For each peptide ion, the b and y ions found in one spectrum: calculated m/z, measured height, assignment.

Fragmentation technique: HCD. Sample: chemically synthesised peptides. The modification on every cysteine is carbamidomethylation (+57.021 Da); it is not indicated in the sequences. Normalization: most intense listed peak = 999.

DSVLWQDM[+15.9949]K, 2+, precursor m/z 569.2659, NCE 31
mz 147.113 h 52 ion y1,
mz 203.066 h 243 ion b2,
mz 294.148 h 257 ion y2,
mz 302.135 h 462 ion b3,
mz 362.160 h 29 ion y5^2,
mz 409.175 h 253 ion y3,
mz 415.219 h 112 ion b4,
mz 418.702 h 64 ion y6^2,
mz 468.236 h 32 ion y7^2,
mz 537.234 h 312 ion y4,
mz 601.298 h 33 ion b5,
mz 723.313 h 999 ion y5,
mz 836.397 h 738 ion y6,
mz 935.466 h 98 ion y7

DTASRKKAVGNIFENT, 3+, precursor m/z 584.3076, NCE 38
mz 120.066 h 585 ion y1,
mz 217.082 h 999 ion b2,
mz 234.108 h 209 ion y2,
mz 288.119 h 19 ion b3,
mz 363.151 h 12 ion y3,
mz 375.151 h 12 ion b4,
mz 394.225 h 77 ion b7^2,
mz 429.743 h 68 ion b8^2,
mz 479.277 h 111 ion b9^2,
mz 507.788 h 97 ion b10^2,
mz 531.252 h 80 ion b5,
mz 564.810 h 736 ion b11^2,
mz 610.835 h 8 ion y11^2,
mz 621.352 h 760 ion b12^2,
mz 659.347 h 94 ion b6,
mz 694.886 h 205 ion b13^2,
mz 759.407 h 134 ion b14^2,
mz 787.442 h 74 ion b7,
mz 816.429 h 36 ion b15^2,
mz 858.479 h 51 ion b8,
mz 957.548 h 64 ion b9,
mz 1014.569 h 31 ion b10,
mz 1128.612 h 39 ion b11

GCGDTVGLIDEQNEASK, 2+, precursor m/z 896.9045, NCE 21
mz 147.113 h 78 ion y1,
mz 218.059 h 73 ion b2,
mz 234.145 h 72 ion y2,
mz 305.182 h 128 ion y3,
mz 390.108 h 140 ion b4,
mz 434.225 h 49 ion y4,
mz 491.155 h 103 ion b5,
mz 548.267 h 91 ion y5,
mz 590.224 h 380 ion b6,
mz 647.245 h 61 ion b7,
mz 676.326 h 128 ion y6,
mz 760.329 h 187 ion b8,
mz 788.378 h 85 ion y15^2,
mz 805.369 h 133 ion y7,
mz 868.394 h 54 ion y16^2,
mz 873.413 h 248 ion b9,
mz 920.396 h 539 ion y8,
mz 1033.480 h 454 ion y9,
mz 1146.564 h 93 ion y10,
mz 1203.585 h 999 ion y11,
mz 1302.654 h 214 ion y12,
mz 1403.701 h 105 ion y13,
mz 1488.627 h 51 ion b14

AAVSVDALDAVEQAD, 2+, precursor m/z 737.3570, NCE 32
mz 134.045 h 746 ion y1,
mz 143.081 h 330 ion b2,
mz 205.082 h 999 ion y2,
mz 242.150 h 494 ion b3,
mz 329.182 h 414 ion b4,
mz 333.140 h 397 ion y3,
mz 462.183 h 138 ion y4,
mz 842.425 h 468 ion b9,
mz 913.463 h 483 ion b10,
mz 1012.531 h 170 ion b11

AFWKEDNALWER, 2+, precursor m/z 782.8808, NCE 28
mz 175.119 h 134 ion y1,
mz 219.113 h 138 ion b2,
mz 304.162 h 100 ion y2,
mz 405.192 h 139 ion b3,
mz 490.241 h 178 ion y3,
mz 533.287 h 48 ion b4,
mz 580.788 h 489 ion y9^2,
mz 603.325 h 114 ion y4,
mz 662.330 h 122 ion b5,
mz 673.828 h 999 ion y10^2,
mz 747.362 h 205 ion y11^2,
mz 777.357 h 100 ion b6,
mz 788.405 h 250 ion y6,
mz 891.400 h 22 ion b7,
mz 903.432 h 376 ion y7,
mz 962.437 h 24 ion b8,
mz 1032.474 h 932 ion y8,
mz 1075.521 h 39 ion b9,
mz 1160.569 h 417 ion y9,
mz 1261.600 h 21 ion b10,
mz 1346.649 h 148 ion y10,
mz 1390.643 h 27 ion b11

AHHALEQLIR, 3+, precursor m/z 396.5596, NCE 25
mz 144.605 h 2 ion y2^2,
mz 173.585 h 16 ion b3^2,
mz 175.119 h 402 ion y1,
mz 201.147 h 54 ion y3^2,
mz 209.103 h 349 ion b2,
mz 265.176 h 26 ion y4^2,
mz 265.645 h 260 ion b5^2,
mz 288.203 h 664 ion y2,
mz 329.698 h 13 ion y5^2,
mz 330.167 h 438 ion b6^2,
mz 346.162 h 371 ion b3,
mz 386.240 h 12 ion y6^2,
mz 394.196 h 276 ion b7^2,
mz 401.287 h 999 ion y3,
mz 417.199 h 782 ion b4,
mz 450.738 h 28 ion b8^2,
mz 490.288 h 65 ion y8^2,
mz 529.346 h 877 ion y4,
mz 530.283 h 419 ion b5,
mz 558.817 h 48 ion y9^2,
mz 658.388 h 415 ion y5,
mz 659.326 h 261 ion b6,
mz 771.472 h 33 ion y6,
mz 787.385 h 109 ion b7,
mz 842.509 h 26 ion y7,
mz 900.469 h 8 ion b8